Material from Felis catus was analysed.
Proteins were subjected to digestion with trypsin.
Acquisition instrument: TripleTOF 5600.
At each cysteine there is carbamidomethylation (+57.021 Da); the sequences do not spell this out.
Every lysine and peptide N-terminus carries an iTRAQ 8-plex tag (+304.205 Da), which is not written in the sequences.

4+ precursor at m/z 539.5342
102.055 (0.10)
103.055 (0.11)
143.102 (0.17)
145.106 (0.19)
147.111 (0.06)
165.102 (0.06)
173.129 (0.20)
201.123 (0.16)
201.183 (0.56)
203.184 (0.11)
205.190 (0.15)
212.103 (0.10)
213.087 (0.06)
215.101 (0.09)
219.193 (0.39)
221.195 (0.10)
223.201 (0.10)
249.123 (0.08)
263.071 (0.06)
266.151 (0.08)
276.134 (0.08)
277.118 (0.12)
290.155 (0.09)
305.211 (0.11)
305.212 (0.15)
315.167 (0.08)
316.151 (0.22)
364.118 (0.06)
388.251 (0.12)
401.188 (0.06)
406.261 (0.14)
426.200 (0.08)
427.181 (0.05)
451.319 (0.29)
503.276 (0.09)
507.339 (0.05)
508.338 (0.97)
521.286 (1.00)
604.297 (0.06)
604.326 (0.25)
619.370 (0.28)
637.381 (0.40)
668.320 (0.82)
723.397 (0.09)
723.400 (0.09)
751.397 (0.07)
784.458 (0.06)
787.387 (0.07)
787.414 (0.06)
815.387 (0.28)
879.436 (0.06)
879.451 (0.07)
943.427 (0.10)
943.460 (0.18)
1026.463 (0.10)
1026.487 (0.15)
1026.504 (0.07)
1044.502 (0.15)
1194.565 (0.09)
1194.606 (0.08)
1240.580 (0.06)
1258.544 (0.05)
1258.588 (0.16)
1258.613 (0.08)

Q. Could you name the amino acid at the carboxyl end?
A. It is lysine (K).

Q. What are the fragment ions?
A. {"y1 +K": 451.319, "y2 +G": 508.338, "y3 +E": 637.381, "y4 +F": 784.458, "b1 +T": 406.261, "b2 +D": 521.286, "b3 +M(ox)": 668.320, "b4 +F": 815.387, "b5 +Q": 943.460, "b6 +T": 1044.502, "b8 +VD": 1258.588, "y3-H2O": 619.370, "b2-H2O": 503.276, "b3-CH4SO": 604.326, "b5-CH4SO": 879.451, "b6-H2O": 1026.487, "b8-H2O": 1240.580, "internal TV-CO": 173.129, "internal TV": 201.123, "internal VD": 215.101, "internal FE-CO": 249.123, "internal DM(ox)": 263.071, "internal FQ": 276.134, "internal FE": 277.118, "internal TVD": 316.151, "imm. E": 102.055, "tag ion": 305.212}

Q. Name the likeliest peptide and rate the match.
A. TDM(ox)FQTVDLFEGK
Posterior probability: 99%
Alternative assignments: none close

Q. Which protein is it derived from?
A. Transgelin (TAGLN, A0ABI8ADB1), residues 138 to 150.

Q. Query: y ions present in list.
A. y1, y2, y3 and y4.